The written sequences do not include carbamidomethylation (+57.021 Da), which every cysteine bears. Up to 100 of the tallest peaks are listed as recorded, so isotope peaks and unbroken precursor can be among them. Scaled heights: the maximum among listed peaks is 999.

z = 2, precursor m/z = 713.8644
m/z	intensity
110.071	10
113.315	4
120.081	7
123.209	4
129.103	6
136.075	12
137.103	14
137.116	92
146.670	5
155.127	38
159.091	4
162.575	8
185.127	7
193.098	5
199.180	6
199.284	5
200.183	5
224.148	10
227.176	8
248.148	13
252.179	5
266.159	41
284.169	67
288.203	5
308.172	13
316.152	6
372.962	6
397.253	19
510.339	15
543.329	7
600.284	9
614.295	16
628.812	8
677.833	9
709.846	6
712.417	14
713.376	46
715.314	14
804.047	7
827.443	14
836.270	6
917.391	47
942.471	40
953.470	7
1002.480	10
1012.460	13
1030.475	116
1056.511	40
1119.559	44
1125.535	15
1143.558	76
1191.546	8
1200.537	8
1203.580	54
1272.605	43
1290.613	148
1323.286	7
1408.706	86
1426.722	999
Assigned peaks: y1 at 155.13; y2 at 284.17; y3 at 397.25; y4 at 510.34; y7 at 827.44; y8 at 942.47; y9 at 1056.51; y10 at 1203.58; y11 at 1290.61; b2 at 224.15; b5 at 600.28; b8 at 917.39; b9 at 1030.48; b10 at 1143.56; b11 at 1272.61; y1-18 at 137.12; y2-18 at 266.16; b9-18 at 1012.46; a9 at 1002.48; parent at 1426.72; imm F at 120.08
Proposed peptides:
1) K[Label:13C(6)15N(2)]SFNDDAMLIEK[Label:13C(6)15N(2)]: confident
Elemental formula: C49[13C]12H99N11[15N]4O21S | Calculated monoisotopic mass: 1425.7145 Da | Bond coverage: 9 of 11 | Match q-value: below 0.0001 | Taxon: Homo sapiens | Measured neutral mass: 1425.714 Da

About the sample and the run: The sample originates from Homo sapiens. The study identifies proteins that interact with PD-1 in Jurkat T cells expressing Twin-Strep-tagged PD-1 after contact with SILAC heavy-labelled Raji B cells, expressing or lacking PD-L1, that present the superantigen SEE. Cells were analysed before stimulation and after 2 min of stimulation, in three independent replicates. Experimental condition: strain: Jurkat T cells with heavy-labelled Raji B cells; material: PD-1-OST affinity-purified complexes from cell lysate; extract: Strep-Tactin affinity purification. Proteolysis: trypsin. The spectra were recorded on Orbitrap Fusion Lumos. Charge deconvolution was applied to those fragments whose charge was readable.